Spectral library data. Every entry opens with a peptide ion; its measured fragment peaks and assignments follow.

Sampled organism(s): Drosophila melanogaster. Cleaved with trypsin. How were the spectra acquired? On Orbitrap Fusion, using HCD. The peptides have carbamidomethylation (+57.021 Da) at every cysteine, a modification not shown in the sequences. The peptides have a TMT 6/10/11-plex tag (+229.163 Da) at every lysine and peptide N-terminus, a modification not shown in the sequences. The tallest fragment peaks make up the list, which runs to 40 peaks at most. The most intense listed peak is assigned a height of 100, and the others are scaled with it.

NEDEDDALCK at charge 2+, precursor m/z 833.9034
230.170:100 <tag ion>
227.963:95
947.378:91 <b6>
720.429:63 <y4>
536.307:44 <y2>
1508.665:42
1018.414:39 <b7>
376.275:34 <y1>
1511.679:33
473.256:31 <b2>
344.213:28 <b1>
588.283:26 <b3>
1491.243:19
176.159:18
796.101:18
735.906:18
649.389:18 <y3>
1596.771:18
1131.495:18 <b8>
670.345:18
213.589:17
1308.525:17
199.627:16
145.701:16
235.514:16
757.592:16
1098.859:16
1445.774:16
547.090:16
668.806:15
478.949:15
786.580:15
720.911:15
655.778:15
343.041:14
953.457:14
175.023:14
353.854:14
353.873:13
Confidence: high

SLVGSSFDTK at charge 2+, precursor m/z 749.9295
230.170:100 <tag ion>
227.962:40
317.202:38 <b1>
477.323:38 <y2>
376.276:36 <y1>
430.286:30 <b2>
1340.718:27
1022.533:27 <b8>
110.071:23
970.505:19 <y7>
586.374:15 <b4>
1343.735:13
136.075:13
1010.469:12
1502.594:12
186.153:11
529.353:11 <b3>
1095.749:11
792.358:11
173.149:11
578.678:10
188.159:10
781.976:10
120.081:10 <imm F>
295.088:10
514.179:10
739.420:10 <y4>
397.028:9
533.300:9
311.188:9
247.557:9
696.356:9
242.889:8
259.787:8
156.605:8
210.785:8
231.455:8
118.821:8
Confidence: high

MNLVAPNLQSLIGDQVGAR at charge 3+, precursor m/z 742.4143
758.443:100 <b5>
687.406:69 <b4>
588.337:56 <b3>
212.103:50 <PN internal>
702.352:43 <y7>
815.436:35 <y8>
530.304:29 <y5>
475.253:28 <b2>
1015.552:25 <y10>
969.538:23 <b7>
175.119:19 <y1>
560.342:17 <a3>
325.187:16 <PNL internal>
230.170:14 <tag ion>
659.411:10 <a4>
928.521:10 <y9>
184.108:10 <PN-CO internal>
1144.607:7 <y11 M+1>
301.114:7 <GDQ internal>
645.331:7 <y6>
303.177:7 <y3>
1126.590:7 <y11-NH3>
1143.609:7 <y11>
361.210:6 <b1>
280.165:6
311.171:6
167.081:6
453.246:6 <PNLQ internal>
402.246:6 <y4>
228.134:6 <NL internal>
513.277:5 <y5-NH3>
120.081:5
173.128:5
286.151:5 <y3-NH3>
158.092:5 <y1-NH3>
198.087:5
344.207:4
541.816:4
283.140:4 <APN internal>
200.139:4 <NL-CO internal>
Confidence: high